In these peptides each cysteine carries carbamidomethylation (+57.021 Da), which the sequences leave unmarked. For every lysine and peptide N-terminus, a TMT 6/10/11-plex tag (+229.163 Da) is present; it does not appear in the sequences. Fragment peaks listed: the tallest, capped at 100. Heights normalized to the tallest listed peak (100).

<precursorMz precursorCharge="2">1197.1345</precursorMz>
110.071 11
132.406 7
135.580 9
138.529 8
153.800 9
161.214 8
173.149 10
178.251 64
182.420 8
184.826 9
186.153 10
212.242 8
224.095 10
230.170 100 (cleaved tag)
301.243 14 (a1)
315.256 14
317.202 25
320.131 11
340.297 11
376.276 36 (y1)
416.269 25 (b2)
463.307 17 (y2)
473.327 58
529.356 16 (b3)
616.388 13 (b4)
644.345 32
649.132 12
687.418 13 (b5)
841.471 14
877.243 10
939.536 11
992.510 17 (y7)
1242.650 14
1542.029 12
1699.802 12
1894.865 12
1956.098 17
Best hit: VSLSAPMTTNGLPESTDSK
Probability correct: 90%
Modifications: only the fixed ones
Molecular formula: C96[13C]8H175N23[15N]2O36S
Calculated mass: 2392.2561 Da
Explained intensity: 37%
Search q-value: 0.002
Species: Homo sapiens

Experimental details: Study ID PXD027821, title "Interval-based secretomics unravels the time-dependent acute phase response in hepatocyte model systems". The sample was taken from Homo sapiens. Sample details: material: secretome (cell culture supernatant). Digestion enzyme: trypsin. Instrument = Q Exactive.